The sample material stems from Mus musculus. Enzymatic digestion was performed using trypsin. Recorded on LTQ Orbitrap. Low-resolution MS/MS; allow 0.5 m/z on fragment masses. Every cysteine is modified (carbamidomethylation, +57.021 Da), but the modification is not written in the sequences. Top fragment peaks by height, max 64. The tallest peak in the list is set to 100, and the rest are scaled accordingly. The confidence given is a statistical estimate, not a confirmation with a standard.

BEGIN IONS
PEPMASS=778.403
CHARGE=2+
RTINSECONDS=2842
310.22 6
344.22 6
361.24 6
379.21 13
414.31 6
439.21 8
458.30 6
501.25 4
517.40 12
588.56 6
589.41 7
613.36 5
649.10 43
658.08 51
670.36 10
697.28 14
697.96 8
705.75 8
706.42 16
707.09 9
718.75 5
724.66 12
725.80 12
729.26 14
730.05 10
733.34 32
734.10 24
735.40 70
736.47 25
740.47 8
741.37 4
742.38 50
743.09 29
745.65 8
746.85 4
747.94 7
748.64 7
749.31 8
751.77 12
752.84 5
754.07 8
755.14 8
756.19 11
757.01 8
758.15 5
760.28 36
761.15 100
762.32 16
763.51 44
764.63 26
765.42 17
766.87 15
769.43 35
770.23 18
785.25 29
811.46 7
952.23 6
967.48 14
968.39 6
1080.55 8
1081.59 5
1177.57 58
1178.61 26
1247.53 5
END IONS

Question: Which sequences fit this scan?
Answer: LQHPLGVAWDEER(+6.02) [99%]

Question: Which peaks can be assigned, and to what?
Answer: 310.22 -> y2; 361.24 -> b3-18; 379.21 -> b3; 439.21 -> y3; 458.30 -> b4-18; 658.08 -> y11^2+; 740.47 -> y5; 741.37 -> y5 M+1; 745.65 -> b7; 769.43 -> p-18^2+; 811.46 -> y6; 967.48 -> y8; 968.39 -> y8 M+1; 1080.55 -> y9; 1081.59 -> y9 M+1; 1177.57 -> y10; 1178.61 -> y10 M+1

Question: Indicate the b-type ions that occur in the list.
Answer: b3 and b7.